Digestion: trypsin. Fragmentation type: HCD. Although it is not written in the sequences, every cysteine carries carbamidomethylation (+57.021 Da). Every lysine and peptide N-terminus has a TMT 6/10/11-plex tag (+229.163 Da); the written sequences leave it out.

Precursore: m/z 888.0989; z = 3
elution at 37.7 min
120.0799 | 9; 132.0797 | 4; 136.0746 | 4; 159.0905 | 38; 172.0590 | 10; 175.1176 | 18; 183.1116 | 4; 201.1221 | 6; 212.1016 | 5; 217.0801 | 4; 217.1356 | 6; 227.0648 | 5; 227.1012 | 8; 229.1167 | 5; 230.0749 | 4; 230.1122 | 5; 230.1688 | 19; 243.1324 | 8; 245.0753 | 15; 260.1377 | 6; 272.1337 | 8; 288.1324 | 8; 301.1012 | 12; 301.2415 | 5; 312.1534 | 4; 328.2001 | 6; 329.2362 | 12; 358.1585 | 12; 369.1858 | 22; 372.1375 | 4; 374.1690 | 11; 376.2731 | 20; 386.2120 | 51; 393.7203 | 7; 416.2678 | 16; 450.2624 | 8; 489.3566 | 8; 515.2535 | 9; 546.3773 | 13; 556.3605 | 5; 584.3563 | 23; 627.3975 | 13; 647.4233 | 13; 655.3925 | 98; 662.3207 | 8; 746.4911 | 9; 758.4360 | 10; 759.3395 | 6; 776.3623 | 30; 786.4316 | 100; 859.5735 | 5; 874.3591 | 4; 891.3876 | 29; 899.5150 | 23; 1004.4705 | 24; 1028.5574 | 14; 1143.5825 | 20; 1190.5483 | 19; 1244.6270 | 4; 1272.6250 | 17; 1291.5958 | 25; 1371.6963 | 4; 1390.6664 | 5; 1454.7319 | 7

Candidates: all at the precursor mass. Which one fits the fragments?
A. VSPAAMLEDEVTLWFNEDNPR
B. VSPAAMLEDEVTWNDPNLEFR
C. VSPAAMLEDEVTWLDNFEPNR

Choice C (VSPAAMLEDEVTWLDNFEPNR).

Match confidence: 99%
Fragment matches: 120.0799 -> immonium F; 159.0905 -> immonium W; 175.1176 -> y1; 183.1116 -> internal-VT-H2O; 201.1221 -> internal-VT; 212.1016 -> internal-PN; 217.0801 -> internal-ED-CO; 227.0648 -> internal-ED-H2O; 227.1012 -> internal-EP; 229.1167 -> internal-EV; 230.0749 -> internal-DN; 230.1688 -> intact tag; 243.1324 -> internal-LE; 245.0753 -> internal-ED; 260.1377 -> internal-TW-CO; 272.1337 -> y2-NH3; 288.1324 -> internal-TW; 301.2415 -> a1; 329.2362 -> b1; 358.1585 -> internal-LED; 369.1858 -> y3-NH3; 374.1690 -> internal-MLE; 386.2120 -> y3; 416.2678 -> b2; 515.2535 -> y4; 556.3605 -> a4; 584.3563 -> b4; 627.3975 -> a5; 655.3925 -> b5; 662.3207 -> y5; 758.4360 -> a6; 759.3395 -> y6-NH3; 776.3623 -> y6; 786.4316 -> b6; 874.3591 -> y7-NH3; 891.3876 -> y7; 899.5150 -> b7; 1004.4705 -> y8; 1028.5574 -> b8; 1143.5825 -> b9; 1190.5483 -> y9; 1244.6270 -> a10; 1272.6250 -> b10; 1291.5958 -> y10; 1371.6963 -> b11; 1390.6664 -> y11; 1454.7319 -> b12-H2O